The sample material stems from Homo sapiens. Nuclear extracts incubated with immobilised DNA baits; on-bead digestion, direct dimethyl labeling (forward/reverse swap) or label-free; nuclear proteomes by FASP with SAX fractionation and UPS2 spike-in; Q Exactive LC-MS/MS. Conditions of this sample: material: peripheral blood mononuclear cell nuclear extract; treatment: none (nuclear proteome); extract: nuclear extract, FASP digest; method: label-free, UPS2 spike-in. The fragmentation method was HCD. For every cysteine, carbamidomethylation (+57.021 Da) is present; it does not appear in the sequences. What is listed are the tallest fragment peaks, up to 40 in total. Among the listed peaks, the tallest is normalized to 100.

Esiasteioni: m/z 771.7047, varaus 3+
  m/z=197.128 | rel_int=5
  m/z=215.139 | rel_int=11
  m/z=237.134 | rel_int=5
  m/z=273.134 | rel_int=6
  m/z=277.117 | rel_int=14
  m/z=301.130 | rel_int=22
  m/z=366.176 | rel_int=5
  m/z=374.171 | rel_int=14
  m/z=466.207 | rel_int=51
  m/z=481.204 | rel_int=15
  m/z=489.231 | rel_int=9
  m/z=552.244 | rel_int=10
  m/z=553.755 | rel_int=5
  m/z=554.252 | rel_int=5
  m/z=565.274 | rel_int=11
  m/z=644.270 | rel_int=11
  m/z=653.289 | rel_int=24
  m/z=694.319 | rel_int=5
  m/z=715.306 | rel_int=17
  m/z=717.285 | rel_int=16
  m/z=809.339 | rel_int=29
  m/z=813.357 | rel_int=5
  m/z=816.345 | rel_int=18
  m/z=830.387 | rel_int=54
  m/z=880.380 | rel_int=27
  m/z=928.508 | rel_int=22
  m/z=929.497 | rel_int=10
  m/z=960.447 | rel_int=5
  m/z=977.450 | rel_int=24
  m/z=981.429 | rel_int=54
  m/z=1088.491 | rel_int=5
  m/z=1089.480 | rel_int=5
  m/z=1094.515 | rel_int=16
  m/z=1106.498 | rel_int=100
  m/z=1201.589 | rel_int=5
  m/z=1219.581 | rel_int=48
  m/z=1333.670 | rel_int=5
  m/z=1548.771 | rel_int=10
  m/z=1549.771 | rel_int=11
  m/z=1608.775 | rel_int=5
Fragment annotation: 1106.498 (b9), 981.429 (y8), 830.387 (b7), 466.207 (y3), 1219.581 (b10), 809.339 (y6), 880.380 (y7), 977.450 (b8), 301.130 (HY internal), 1094.515 (y9), 481.204 (DEVH internal), 277.117 (FE internal), 215.139 (IT internal), 565.274 (y4), 489.231 (b8²⁺), 273.134 (HY-CO internal), 813.357 (b7-NH3), 366.176 (EVH internal), 237.134 (VH internal), 197.128 (IT-H2O internal), 1088.491 (b9-H2O), 1089.480 (b9-NH3), 554.252 (b9²⁺+i), 694.319 (y5), 553.755 (b9²⁺)
Best match: KSEEENLFEIITADEVHYF - almost certain, 99%
Modified residues: none
Chemical formula: C105H153N23O36
Calculated mass: 2312.0849 Da
Precursor error: +3.2 ppm
Matched intensity: 74%
Bonds covered: 10 of 18
Residues whose order the peaks leave open: K1-L7, H17-F19